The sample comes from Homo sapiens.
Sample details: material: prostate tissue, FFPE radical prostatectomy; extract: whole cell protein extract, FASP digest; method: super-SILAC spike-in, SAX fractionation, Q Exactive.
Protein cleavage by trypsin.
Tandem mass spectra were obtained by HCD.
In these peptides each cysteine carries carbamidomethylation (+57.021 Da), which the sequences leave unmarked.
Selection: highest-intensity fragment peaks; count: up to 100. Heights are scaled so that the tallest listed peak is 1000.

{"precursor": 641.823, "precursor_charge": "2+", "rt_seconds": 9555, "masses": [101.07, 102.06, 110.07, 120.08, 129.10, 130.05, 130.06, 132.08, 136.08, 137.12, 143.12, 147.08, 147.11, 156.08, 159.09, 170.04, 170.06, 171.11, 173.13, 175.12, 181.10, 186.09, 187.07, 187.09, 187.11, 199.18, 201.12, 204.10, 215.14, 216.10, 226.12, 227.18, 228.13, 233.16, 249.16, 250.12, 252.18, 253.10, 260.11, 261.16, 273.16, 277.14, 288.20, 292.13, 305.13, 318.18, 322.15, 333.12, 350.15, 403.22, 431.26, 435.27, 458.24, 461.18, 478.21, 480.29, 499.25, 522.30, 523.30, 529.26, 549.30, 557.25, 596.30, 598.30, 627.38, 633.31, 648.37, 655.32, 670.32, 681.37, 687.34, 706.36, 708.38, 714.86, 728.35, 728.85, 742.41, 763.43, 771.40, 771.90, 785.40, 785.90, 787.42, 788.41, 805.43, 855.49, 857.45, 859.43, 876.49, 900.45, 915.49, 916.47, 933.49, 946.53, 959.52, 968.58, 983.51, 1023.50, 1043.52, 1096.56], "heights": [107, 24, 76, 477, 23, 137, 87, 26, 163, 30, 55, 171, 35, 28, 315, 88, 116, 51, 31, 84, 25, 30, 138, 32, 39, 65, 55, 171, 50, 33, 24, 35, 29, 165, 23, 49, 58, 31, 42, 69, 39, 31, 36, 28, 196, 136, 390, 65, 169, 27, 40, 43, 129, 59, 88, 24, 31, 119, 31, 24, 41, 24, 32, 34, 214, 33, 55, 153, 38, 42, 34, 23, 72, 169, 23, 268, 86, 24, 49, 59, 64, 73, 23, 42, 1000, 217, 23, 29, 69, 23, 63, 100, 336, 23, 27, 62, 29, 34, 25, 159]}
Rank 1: WYQPWSFLR
ID confidence: 99%
Modifications: none; Intensity explained: 49%; Species: Homo sapiens
Peak labels: 805.43 (y6), 120.08 (immonium F), 322.15 (a2), 933.49 (y7), 159.09 (immonium W), 350.15 (b2), 233.16 (internal-FL-28), 136.08 (immonium Y), 1096.56 (y8), 458.24 (y7-18^2+), 522.30 (y4), 101.07 (immonium Q), 916.47 (y7-17), 478.21 (b3), 175.12 (y1), 708.38 (y5), 261.16 (internal-FL), 915.49 (y7-18), 461.18 (b3-17), 435.27 (y3), 788.41 (y6-17), 288.20 (y2), 633.31 (precursor-17^2+), 292.13 (internal-YQ), 403.22 (y6^2+), 226.12 (internal-QP), 557.25 (b4-18), 787.42 (y6-18)